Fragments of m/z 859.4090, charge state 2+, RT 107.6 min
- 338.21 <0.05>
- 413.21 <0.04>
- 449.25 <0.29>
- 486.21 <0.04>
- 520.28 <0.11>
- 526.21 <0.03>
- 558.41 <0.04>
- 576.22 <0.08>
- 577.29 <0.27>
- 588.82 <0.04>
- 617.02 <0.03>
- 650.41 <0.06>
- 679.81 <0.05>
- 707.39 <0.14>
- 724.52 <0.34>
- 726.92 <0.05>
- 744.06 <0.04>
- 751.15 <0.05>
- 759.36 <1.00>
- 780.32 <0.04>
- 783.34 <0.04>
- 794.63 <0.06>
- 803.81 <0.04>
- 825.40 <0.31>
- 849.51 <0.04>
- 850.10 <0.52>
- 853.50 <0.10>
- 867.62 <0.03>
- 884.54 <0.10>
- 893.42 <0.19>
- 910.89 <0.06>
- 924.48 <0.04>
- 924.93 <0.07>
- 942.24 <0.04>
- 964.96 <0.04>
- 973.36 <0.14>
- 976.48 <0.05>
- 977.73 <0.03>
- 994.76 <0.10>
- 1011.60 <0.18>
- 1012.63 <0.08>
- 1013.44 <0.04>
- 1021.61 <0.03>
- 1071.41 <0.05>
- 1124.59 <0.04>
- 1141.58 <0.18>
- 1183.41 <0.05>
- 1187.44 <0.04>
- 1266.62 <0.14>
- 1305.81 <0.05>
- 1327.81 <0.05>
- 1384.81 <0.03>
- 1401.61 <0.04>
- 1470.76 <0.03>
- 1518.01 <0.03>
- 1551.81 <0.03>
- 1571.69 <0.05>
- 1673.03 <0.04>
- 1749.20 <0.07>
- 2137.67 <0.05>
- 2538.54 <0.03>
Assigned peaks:
y15(2+)	759.36
precursor-18(2+)	850.10
y8	724.52
y9	825.40
y5	449.25
y7	577.29
b8	893.42
b10	1141.58
y11	1011.60
b6	707.39
y6	520.28
b9 or y11-17	994.76
b5	576.22
y11 iso1	1012.63
b16	1571.69
y13	1305.81
b9-18	976.48
y10	924.48
b5-18	558.41
b4	413.21
b15	1470.76
Putative peptide: LSPDYMSVTFGAGGSTK
Match probability: 99%
Modifications: none
Chemical formula: C75H116N18O26S
Error: +0.3 ppm
Bonds covered: 12 of 16
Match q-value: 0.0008
Taxon: Desulfonema magnum
Precursor neutral mass: 1716.803 Da

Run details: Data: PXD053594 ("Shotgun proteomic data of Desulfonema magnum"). Sample from Desulfonema magnum str. Montpellier. The study asks how the sulfate-reducing Desulfobacteraceae family achieves its broad substrate range, using proteogenomics of six representative species grown on many substrates. This dataset holds shotgun proteomes of Desulfonema magnum cells grown with different single organic substrates (aliphatic acids and aromatic compounds), one run per substrate here. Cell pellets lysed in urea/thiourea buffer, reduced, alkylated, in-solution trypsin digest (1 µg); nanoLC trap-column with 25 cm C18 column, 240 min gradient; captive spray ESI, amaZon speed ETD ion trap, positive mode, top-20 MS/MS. Sample conditions: material: cells; medium: benzoate; extract: whole-cell lysate, in-solution tryptic digest (shotgun). Protein cleavage by trypsin. Instrument | Bruker Daltonics amaZon series. Expect fragment mass errors of up to 0.5 m/z.